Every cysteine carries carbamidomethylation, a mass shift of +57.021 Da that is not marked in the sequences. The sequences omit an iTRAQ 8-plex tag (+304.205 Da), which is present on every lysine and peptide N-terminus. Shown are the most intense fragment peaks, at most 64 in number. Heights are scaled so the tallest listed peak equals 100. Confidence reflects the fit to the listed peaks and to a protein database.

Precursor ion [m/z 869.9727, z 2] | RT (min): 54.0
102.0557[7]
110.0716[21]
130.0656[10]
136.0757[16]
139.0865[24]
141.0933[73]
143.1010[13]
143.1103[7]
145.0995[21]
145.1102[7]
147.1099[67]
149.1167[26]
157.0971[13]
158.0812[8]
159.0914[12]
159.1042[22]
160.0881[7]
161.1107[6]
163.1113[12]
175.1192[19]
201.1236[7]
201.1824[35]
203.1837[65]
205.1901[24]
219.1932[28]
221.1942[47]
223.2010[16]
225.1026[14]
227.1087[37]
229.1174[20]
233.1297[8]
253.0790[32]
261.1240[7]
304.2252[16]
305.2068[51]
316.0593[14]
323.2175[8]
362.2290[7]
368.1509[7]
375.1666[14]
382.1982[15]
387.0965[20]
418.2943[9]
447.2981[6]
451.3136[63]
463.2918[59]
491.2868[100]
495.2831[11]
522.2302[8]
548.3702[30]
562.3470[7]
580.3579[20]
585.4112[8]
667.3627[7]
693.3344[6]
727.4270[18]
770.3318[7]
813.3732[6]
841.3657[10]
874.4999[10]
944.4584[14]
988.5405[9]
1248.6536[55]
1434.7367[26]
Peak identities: {"451.3136": "y1 +K", "580.3579": "y2 +E", "727.4270": "y3 +F", "874.4999": "y4 +F", "988.5405": "y5 +N", "1248.6536": "y7 +PY", "491.2868": "b1 +W", "562.3470": "y2-H2O", "463.2918": "a1", "375.1666": "internal PYN", "522.2302": "internal PYNF", "102.0557": "Imm-E", "136.0757": "Imm-Y", "159.0914": "Imm-W"}
Best hit: WPYNFFEK
Confidence: 99%
Other possibilities: nothing close
PTMs: only the fixed ones; Formula: C72[13C]14H119N17[15N]2O19; Monoisotopic mass: 1737.9340 Da; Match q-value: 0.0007; Termini: one end was not made by the enzyme

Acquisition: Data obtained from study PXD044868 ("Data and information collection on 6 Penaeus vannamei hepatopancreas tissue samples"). The biological material was derived from Penaeus vannamei. Sample conditions: material: hepatopancreas; treatment: white spot syndrome virus infection; time: 12 h post infection. Proteins were proteolysed with trypsin. Instrument of acquisition: Q Exactive HF.